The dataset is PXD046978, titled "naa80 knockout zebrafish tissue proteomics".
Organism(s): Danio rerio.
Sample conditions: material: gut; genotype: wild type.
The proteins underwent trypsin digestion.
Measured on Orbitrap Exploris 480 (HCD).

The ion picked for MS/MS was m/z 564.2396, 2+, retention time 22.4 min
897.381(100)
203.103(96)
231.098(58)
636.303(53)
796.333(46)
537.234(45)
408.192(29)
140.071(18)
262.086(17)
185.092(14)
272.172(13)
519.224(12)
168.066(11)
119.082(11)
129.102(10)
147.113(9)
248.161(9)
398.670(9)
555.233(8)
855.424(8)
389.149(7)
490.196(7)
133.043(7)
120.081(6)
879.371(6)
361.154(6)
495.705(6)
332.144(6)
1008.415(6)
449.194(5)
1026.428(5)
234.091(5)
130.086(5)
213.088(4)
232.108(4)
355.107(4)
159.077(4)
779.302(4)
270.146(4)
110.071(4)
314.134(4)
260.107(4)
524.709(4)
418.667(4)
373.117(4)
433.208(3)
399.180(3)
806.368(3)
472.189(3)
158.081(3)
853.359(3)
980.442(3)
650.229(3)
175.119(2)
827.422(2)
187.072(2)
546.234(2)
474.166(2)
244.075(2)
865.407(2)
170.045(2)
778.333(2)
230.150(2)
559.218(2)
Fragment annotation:
897.38	y7
203.10	a2
231.10	b2
636.30	y5
796.33	y6
537.23	y4
408.19	y3
262.09	internal TC[Carbamidomethyl]
519.22	y4-H2O
129.10	y1-H2O
147.11	y1
248.16	y2
398.67	y6(2+)
555.23	prec-H2O(2+)
389.15	internal C[Carbamidomethyl]VE
490.20	internal ETC[Carbamidomethyl]V
133.04	C(cam) immonium
879.37	y7-H2O
361.15	internal TC[Carbamidomethyl]V
332.14	b3
1008.42	y8-H2O
449.19	y7(2+)
1026.43	y8
234.09	internal TC[Carbamidomethyl]-CO
130.09	y1-NH3
213.09	b2-H2O
779.30	y6-NH3
314.13	b3-H2O
260.11	internal C[Carbamidomethyl]V
474.17	b4-H2O
244.08	internal TC[Carbamidomethyl]-H2O
230.15	y2-H2O
Assignment: TETC[Carbamidomethyl]VEC[Carbamidomethyl]TK, 99%
Calculated mass: 1126.4635 Da
Precursor error: +1.1 ppm
Bond coverage: 8 of 8
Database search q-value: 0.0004
Taxon: Danio rerio
Neutral mass: 1126.465 Da
Cleavage: one end was not made by the enzyme